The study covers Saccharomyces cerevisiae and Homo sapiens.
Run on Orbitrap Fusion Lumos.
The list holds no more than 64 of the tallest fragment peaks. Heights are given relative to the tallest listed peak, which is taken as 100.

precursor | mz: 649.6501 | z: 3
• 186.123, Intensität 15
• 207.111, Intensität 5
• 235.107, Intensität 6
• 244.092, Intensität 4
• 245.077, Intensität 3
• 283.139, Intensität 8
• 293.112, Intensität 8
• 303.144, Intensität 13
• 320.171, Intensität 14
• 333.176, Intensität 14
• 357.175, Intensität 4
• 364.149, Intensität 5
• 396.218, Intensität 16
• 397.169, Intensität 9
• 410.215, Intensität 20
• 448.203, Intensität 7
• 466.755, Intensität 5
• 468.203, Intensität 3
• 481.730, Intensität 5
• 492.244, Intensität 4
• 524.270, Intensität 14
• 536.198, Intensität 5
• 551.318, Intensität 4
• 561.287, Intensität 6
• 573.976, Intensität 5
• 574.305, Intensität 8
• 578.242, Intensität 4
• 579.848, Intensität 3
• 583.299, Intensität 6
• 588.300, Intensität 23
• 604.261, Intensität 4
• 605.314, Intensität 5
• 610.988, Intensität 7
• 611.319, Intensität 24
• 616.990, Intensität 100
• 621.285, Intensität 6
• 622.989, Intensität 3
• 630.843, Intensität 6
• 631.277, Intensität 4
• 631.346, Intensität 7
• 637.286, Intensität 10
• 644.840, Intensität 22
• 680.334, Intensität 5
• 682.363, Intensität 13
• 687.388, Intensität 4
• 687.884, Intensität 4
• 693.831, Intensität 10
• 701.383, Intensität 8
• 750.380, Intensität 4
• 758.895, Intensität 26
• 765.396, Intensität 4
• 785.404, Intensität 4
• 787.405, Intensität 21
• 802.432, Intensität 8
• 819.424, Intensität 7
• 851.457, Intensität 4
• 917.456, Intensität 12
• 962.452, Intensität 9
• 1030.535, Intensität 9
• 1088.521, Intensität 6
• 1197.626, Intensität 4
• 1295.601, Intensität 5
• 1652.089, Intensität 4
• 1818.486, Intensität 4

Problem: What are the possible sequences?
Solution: YRPPS(ph)VHLDQLLDGKE (confidence 0.99)

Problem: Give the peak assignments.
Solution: y3 at 333.18 | y4 at 448.20 | y5 at 561.29 | y7 at 802.43 | y8 at 917.46 | y9 at 1030.54 | b2 at 320.17 | b10(2+) at 637.29 | b11(2+) at 693.83 | y7-17 at 785.40 | y14-98(2+) at 765.40 | b2-17 at 303.14 | b5-98 at 583.30 | b6-98 at 682.36 | b7-98 at 819.42 | b7-98(2+) at 410.22 | b8-98(2+) at 466.76 | b9-98(2+) at 524.27 | b10-98(2+) at 588.30 | b11-98(2+) at 644.84 | b12-98(2+) at 701.38 | b13-98(2+) at 758.90 | b14-98(2+) at 787.41 | b15-98(2+) at 851.46 | parent-98(3+) at 616.99 | int. GK at 186.12 | int. DQ at 244.09 | int. LDQ at 357.18